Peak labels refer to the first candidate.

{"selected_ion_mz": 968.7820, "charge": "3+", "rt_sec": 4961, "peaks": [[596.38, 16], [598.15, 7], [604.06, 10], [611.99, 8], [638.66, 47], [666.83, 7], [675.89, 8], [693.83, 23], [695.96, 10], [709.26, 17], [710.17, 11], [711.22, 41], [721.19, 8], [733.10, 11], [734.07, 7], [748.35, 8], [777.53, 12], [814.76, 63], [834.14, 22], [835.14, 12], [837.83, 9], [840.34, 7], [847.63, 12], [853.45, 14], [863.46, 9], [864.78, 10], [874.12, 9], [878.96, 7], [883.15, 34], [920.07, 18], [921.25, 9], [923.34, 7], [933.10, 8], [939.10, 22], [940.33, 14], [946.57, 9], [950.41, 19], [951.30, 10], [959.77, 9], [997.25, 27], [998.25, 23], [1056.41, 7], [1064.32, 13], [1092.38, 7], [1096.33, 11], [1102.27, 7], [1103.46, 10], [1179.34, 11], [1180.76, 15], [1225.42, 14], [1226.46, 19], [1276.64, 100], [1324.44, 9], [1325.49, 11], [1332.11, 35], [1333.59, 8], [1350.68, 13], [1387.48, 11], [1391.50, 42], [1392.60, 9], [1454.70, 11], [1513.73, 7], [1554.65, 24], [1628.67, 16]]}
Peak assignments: 721.19 y6 | 1064.32 y8 +C(nem)D | 1179.34 y9 +D | 1276.64 y10 +P | 638.66 y10^2+ | 1391.50 y11 +D | 1554.65 y12 +Y | 1332.11 y23^2+ | 596.38 b6 | 709.26 b7 +I | 1180.76 b11 | 1350.68 b13 +GL | 675.89 b13^2+ | 1513.73 b14 +Y | 1628.67 b15 +D | 814.76 b15^2+ | 1092.38 b19^2+ | 666.83 b13-H2O^2+ | 748.35 b14-H2O^2+ | 1392.60 y11 13C
Sequence: IKPEGAIQNNDGLYDPDC(nem)DEQGLFK (prob. 0.99)
Mods: N-ethylmaleimide on C18
Elemental formula: C126H190N32O45S
Calculated mass: 2903.3284 Da
Mass error: -1.4 ppm
Matched intensity: 45%
Bonds covered: 10 of 24
Protein's organism: Mus musculus
Precursor neutral mass: 2903.324 Da
Residues the ladder does not order: I1-K2, P3-A6, Q8-D11, G12-L13, C18-D19, E20-K25

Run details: The proteins were cleaved with trypsin. Acquired on Orbitrap Fusion Lumos with CID. Fragment tolerance: 0.5 m/z.